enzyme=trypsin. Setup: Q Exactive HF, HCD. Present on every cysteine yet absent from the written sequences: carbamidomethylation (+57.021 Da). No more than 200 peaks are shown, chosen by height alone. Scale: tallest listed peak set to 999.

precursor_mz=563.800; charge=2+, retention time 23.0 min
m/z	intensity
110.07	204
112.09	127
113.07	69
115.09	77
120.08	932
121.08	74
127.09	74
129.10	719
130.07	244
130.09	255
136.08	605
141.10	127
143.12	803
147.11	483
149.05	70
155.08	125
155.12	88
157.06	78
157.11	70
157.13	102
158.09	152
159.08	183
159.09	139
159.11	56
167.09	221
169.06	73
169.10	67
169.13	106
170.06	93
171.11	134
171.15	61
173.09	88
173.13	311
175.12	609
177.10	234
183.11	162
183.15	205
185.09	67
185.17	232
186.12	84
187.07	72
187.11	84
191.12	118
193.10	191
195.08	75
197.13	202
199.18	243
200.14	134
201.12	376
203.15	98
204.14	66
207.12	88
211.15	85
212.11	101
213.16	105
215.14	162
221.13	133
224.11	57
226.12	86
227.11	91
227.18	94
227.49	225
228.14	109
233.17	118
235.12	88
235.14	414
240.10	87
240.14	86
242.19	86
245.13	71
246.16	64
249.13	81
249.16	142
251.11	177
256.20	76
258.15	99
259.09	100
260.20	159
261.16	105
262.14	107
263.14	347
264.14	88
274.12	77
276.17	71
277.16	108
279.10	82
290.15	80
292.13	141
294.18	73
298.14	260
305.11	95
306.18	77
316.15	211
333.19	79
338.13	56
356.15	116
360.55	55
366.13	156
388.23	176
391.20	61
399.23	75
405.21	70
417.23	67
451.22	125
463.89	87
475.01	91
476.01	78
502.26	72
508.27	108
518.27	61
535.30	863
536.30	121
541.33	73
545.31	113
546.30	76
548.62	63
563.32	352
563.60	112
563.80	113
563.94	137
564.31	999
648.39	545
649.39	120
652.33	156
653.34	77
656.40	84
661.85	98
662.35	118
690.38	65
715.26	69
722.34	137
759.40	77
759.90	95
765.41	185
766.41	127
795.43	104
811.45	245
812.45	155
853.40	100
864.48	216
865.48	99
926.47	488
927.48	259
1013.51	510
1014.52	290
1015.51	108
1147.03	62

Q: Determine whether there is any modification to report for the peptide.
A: None.

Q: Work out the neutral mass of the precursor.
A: 1125.585 Da, where the mass equals 2 times (m/z − 1.00728).

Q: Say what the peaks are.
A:
175.12  y1+
246.16  y2+
388.23  y4+
535.30  y5+
648.39  y6+
811.45  y7+
926.47  y8+
1013.51  y9+
201.12  b2+
316.15  b3+
157.11  y1-H2O+
158.09  y1-NH3+
183.11  b2-H2O+
298.14  b3-H2O+
173.13  a2+
563.80  precursor++
366.13  SDY internal
112.09  imm(R-NH3)
120.08  imm(F)
136.08  imm(Y)
121.08  imm(F) M+1
536.30  y5+ M+1
649.39  y6+ M+1
812.45  y7+ M+1
927.48  y8+ M+1
1014.52  y9+ M+1
1015.51  y9+ M+2

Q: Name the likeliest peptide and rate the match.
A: LSDYLFAAAR, 99%